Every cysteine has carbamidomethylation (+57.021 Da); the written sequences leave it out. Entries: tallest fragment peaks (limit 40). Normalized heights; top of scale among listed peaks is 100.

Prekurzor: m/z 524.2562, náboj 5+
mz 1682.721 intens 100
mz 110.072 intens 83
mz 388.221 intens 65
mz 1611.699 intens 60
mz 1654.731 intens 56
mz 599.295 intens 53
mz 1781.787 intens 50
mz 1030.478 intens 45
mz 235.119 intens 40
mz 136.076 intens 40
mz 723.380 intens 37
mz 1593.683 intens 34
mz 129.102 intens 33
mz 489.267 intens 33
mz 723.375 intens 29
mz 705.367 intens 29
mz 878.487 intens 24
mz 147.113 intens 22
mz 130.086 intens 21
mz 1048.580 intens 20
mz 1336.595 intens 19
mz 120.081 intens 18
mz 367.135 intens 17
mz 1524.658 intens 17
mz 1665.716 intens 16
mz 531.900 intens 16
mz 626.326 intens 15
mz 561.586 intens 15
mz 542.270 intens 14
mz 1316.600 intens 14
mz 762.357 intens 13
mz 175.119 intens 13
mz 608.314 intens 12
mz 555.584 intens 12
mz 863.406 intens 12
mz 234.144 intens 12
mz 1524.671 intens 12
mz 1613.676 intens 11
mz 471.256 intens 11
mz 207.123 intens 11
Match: HNDGREDRDIQMGSAVLPHTPGSK
Conf.: 99%
Molecular formula: C107H173N37O38S | Monoisotopic mass: 2616.2463 Da | Precursor error: -0.6 ppm | Explained intensity: 70% | From protein: Receptor-type tyrosine-protein phosphatase zeta (Ptprz1, Q62656) | Location: 1516-1539 | Protein's organism: Rattus norvegicus | Measured neutral mass: 2616.245 Da
Matched peaks:
- H immonium, 110.07
- y1-H2O, 129.10
- y1-NH3, 130.09
- y1, 147.11
- PH-CO internal, 207.12
- y2, 234.14
- PH internal, 235.12
- b3, 367.14
- y4, 388.22
- y5-H2O, 471.26
- y5, 489.27
- b15+++, 561.59
- y6-H2O, 608.31
- y6, 626.33
- y14++, 705.37
- y7, 723.38
- b11, 1336.60
- b13, 1524.66
- b14-H2O, 1593.68
- b14, 1611.70
- a15, 1654.73
- b15-NH3, 1665.72
- b15, 1682.72
- b16, 1781.79

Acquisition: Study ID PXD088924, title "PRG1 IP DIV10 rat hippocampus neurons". Sample source (organism): Rattus norvegicus. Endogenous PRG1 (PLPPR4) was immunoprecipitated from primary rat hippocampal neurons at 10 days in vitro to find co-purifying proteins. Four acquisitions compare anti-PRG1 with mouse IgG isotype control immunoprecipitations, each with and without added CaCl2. Conditions of this sample: material: primary hippocampal neurons, immunoprecipitate; time: 10 days in vitro. Protein digestion was performed with trypsin. Tandem mass spectra were obtained on Q Exactive HF-X. Fragment peaks have been charge-reduced to 1+ wherever their charge could be determined.